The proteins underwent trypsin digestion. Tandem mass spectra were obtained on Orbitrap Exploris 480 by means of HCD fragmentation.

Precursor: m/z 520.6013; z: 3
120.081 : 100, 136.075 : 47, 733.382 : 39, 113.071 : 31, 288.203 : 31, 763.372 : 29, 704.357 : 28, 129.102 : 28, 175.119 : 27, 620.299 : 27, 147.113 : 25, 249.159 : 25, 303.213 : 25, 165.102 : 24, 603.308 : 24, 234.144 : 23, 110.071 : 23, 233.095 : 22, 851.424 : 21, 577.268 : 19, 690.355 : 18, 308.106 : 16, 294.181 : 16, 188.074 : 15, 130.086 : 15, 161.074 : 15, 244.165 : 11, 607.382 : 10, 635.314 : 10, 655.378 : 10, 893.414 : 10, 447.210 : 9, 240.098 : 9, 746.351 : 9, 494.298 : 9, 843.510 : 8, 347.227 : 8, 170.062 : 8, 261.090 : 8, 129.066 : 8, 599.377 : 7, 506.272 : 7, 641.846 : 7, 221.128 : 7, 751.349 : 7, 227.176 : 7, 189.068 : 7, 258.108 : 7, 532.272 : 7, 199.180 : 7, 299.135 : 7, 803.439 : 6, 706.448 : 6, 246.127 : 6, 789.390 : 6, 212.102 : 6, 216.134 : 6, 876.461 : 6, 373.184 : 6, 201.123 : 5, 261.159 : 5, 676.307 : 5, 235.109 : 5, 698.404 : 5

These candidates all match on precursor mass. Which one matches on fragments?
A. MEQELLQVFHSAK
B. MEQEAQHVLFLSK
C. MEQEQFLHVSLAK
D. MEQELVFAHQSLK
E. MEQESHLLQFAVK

B
b and y ions matched: 2 for A, 8 for B, 2 for C, 3 for D and 2 for E.

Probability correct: 0.99
Interpreted peaks: 110.071 (H immonium), 120.081 (F immonium), 129.102 (y1-H2O), 130.086 (y1-NH3), 147.113 (y1), 216.134 (y2-H2O), 233.095 (a2), 234.144 (y2), 261.090 (b2), 347.227 (y3), 494.298 (y4), 607.382 (y5), 641.846 (y11-NH3++), 706.448 (y6), 843.510 (y7)
Probably co-isolated: GMFTAEDLR/2 at m/z 520.24, with 175.119 (y1), 189.068 (b2), 288.203 (y2), 532.272 (y4), 603.308 (y5), 704.357 (y6), 851.424 (y7)